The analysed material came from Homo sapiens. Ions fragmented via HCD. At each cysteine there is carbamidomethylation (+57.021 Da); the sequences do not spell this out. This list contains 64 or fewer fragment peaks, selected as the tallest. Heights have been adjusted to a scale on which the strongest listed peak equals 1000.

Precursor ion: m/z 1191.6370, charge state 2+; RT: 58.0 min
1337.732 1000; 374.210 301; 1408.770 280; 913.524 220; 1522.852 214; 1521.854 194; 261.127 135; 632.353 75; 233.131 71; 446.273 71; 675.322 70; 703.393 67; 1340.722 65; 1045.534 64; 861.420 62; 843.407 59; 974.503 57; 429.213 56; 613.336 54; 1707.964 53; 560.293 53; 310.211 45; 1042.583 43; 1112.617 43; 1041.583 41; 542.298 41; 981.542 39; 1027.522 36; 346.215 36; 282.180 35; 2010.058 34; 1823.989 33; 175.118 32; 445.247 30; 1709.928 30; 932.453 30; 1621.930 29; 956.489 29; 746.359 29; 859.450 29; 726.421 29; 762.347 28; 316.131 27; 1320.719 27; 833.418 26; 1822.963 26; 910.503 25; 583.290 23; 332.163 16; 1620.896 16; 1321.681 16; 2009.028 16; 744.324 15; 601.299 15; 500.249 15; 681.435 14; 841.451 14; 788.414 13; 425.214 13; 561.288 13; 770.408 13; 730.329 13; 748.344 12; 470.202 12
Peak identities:
y1 175.118
a2 233.131
b2 261.127
int. LAP 282.180
b3-CH4SO 310.211
a3 346.215
b3 374.210
int. PQAQ 425.214
y4 446.273
b4 560.293
y5 632.353
b5 675.322
y6 703.393
b6-H2O 744.324
b6 762.347
a7 833.418
b7-H2O 843.407
b7 861.420
b8-CH4SO 910.503
y8 913.524
b8-H2O 956.489
b8 974.503
b9-CH4SO 981.542
b9-H2O 1027.522
y9 1041.583
y9 M+1 1042.583
b9 1045.534
y10 1112.617
y12-NH3 1320.719
y12 1337.732
y13 1408.770
y14 1521.854
y14 M+1 1522.852
y15 1620.896
y16 1707.964
y17 1822.963
y18 2009.028
Assignment: M[Oxidation]LIWDSVLAPQAQPIAWASLR, 99%
Mods: oxidation on M1 | Error: +1.2 ppm | Bond coverage: 15 of 20 | Protein match: Zinc finger protein SNAI1 (SNAI1, O95863) | Organism: Homo sapiens | Neutral mass: 2381.259 Da